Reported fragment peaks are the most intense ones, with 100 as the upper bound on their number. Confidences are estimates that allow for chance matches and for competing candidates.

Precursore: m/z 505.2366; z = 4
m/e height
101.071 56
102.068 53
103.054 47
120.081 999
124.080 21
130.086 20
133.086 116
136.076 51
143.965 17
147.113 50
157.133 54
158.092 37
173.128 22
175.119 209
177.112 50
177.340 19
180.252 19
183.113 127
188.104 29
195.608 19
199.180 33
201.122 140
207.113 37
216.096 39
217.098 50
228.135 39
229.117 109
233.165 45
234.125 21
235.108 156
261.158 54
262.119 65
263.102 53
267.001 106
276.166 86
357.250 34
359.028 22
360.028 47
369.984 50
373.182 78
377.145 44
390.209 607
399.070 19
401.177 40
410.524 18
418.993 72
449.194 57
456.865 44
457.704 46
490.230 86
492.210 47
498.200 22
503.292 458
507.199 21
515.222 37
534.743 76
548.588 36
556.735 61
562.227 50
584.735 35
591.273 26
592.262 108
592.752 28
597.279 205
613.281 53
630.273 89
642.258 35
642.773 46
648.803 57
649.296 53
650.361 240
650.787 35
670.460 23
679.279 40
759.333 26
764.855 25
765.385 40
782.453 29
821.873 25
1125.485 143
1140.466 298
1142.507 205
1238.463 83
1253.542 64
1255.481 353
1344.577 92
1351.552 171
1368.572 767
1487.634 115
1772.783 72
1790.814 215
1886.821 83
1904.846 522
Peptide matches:
* LDFNLADAINQDFLNTR + a calcium ion in place of two protons (+37.947 Da) (site open) | 0.90
Protein match: Desmin (desma, F1R8W3); Species: Danio rerio; Precursor neutral mass: 2016.917 Da
Ions assigned:
mz,ion
175.119,y1
276.166,y2
390.209,y3
195.608,y3²⁺
503.292,y4
650.361,y5
765.385,y6
1344.577,y11
764.855,y13²⁺
821.873,y14²⁺
1904.846,y16
229.117,b2
490.230,b4
1125.485,b10
1253.542,b11
1368.572,b12
158.092,y1-NH3
373.182,y3-NH3
1772.783,y15-NH3
1886.821,y16-H2O
1351.552,b12-NH3
201.122,a2
188.104,int(NT-CO)
216.096,int(NT)
228.135,int(NL)
233.165,int(FL-CO)
234.125,int(FN-CO)
235.108,int(DF-CO)
261.158,int(FL)
262.119,int(FN)
263.102,int(DF)
377.145,int(DFN)
101.071,Imm-Q
120.081,Imm-F

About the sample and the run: In terms of species, the sample is from Danio rerio. Conditions of this sample: material: larval heads. The proteins had been digested by trypsin. The mass spectrometer used for acquisition was Q Exactive. The peak lists were processed by MaxQuant, which moves fragments of known charge to their 1+ m/z.